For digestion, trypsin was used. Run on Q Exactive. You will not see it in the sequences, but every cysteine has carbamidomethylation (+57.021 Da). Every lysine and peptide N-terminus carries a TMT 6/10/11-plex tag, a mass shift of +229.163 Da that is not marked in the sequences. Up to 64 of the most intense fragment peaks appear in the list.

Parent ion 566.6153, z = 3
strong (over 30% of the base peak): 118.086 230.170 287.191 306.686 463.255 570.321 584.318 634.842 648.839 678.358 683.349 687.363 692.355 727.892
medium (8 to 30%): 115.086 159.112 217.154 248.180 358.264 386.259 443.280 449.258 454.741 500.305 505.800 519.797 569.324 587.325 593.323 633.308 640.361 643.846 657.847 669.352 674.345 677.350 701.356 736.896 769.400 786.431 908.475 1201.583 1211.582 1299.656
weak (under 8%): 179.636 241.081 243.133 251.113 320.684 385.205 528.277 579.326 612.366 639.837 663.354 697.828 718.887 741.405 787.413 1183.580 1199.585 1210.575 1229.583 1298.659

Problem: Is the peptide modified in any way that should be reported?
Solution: Yes, phosphorylation on S5.

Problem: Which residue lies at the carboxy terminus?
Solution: The residue is valine (V).

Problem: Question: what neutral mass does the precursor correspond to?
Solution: 1696.824 Da, from (m/z − 1.00728) × 3.

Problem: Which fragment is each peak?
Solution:
- 118.086: y(1) +V
- 217.154: y(2) +V
- 287.191: b(1) +G
- 386.259: b(2) +V
- 443.280: b(3) +G
- 500.305: b(4) +G
- 633.308: b(10)^2
- 697.828: b(11)^2 +E
- 569.324: b(5)-H3PO4
- 640.361: b(6)-H3PO4
- 769.400: b(7)-H3PO4
- 463.255: b(8)-H3PO4^2
- 519.797: b(9)-H3PO4^2
- 584.318: b(10)-H3PO4^2
- 648.839: b(11)-H3PO4^2
- 692.355: b(12)-H3PO4^2
- 358.264: a(2)
- 243.133: int LE
- 528.277: int ERLE
- 230.170: whole tag

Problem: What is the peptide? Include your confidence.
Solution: GVGGS[+79.9663]AERLEESVV
P(correct): 99%